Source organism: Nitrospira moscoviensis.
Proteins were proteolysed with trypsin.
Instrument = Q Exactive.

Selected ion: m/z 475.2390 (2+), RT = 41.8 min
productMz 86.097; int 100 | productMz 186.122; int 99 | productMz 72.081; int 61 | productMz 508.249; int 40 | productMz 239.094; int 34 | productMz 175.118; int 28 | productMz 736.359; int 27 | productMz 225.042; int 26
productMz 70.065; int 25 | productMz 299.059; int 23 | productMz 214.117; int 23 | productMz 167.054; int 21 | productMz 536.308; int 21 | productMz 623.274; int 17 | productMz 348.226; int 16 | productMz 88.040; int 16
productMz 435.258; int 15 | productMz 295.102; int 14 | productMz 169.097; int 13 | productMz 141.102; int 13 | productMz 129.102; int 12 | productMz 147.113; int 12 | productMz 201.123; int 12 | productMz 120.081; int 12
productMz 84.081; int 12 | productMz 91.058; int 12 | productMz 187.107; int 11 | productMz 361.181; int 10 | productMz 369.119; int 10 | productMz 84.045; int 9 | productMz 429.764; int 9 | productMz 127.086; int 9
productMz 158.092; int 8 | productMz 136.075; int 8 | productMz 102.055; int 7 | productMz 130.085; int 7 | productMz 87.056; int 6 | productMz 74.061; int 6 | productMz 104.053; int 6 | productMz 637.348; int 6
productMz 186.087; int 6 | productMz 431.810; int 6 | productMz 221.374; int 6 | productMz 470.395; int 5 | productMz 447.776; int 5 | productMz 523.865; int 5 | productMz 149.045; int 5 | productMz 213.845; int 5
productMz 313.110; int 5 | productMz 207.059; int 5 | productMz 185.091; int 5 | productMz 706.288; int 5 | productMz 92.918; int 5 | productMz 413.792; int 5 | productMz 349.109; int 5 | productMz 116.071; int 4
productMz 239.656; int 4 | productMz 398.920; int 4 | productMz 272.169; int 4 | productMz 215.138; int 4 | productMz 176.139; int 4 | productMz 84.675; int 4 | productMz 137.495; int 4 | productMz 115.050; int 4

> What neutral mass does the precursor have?
948.463 Da [(m/z − 1.00728) × 2].

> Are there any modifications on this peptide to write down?
No, none.

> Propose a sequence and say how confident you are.
* NVIDFGER (confidence 0.99)

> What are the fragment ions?
y1 175.118 | y3 361.181 | y4 508.249 | y5 623.274 | y6 736.359 | b2 214.117 | y1-NH3 158.092 | a1 87.056 | a2 186.122 | imm(V) 72.081 | imm(E-H2O) 84.045 | imm(L/I) 86.097 | imm(D) 88.040 | imm(E) 102.055 | imm(F) 120.081